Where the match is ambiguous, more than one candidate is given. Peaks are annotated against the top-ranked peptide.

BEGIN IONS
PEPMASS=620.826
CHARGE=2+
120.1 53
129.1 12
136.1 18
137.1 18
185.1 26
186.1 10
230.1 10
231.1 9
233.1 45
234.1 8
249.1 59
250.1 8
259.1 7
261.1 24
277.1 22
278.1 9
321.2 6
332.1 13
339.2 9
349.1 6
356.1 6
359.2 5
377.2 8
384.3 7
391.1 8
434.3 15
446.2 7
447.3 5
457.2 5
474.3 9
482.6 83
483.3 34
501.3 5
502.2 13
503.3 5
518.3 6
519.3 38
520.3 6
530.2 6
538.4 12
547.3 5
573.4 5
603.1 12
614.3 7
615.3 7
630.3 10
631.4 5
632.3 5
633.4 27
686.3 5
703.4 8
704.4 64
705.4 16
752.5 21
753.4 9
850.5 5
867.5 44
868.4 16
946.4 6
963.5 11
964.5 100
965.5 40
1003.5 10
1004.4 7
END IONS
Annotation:
ion	m/z
y1+ +R[Label:13C(6)15N(4)]	185.1
y2+ +K[Label:13C(6)15N(2)]	321.2
y4+ +PT	519.3
y5+ +N	633.4
y6+ +A	704.4
y7+ +Y	867.5
y7++	434.3
y8+ +P	964.5
y8++	482.6
y9++ +E	547.3
b2+ +FE	277.1
y4-H2O+	501.3
y4-NH3+	502.2
y5-H2O+	615.3
y6-H2O+	686.3
y7-NH3+	850.5
y8-H2O+	946.4
y9-H2O++	538.4
b2-H2O+	259.1
b3-H2O+	356.1
a2+	249.1
immonium Y	136.1
y4-NH3+ isotope	503.3
y4+ isotope	520.3
y6+ isotope	705.4
y7+ isotope	868.4
y8+ isotope	965.5
First choice: FEPYANPTK[Label:13C(6)15N(2)]R[Label:13C(6)15N(4)] (confidence 99%)
Modified residues: a heavy SILAC label on K9 and a heavy SILAC label on R10 | Chemical formula: C44[13C]12H83N9[15N]6O16 | Monoisotopic mass: 1239.6367 Da | Bonds covered: 8 of 9 | Protein match: Heterogeneous nuclear ribonucleoprotein M (HNRNPM, P52272) | Protein positions: 61-70 | Stretches of unproven order: P7-T8

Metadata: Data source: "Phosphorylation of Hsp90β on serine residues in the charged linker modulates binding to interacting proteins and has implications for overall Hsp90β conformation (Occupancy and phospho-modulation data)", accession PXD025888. Species sampled: Homo sapiens. The peptides were measured on Orbitrap Fusion. Low-resolution MS/MS; allow 0.5 m/z on fragment masses.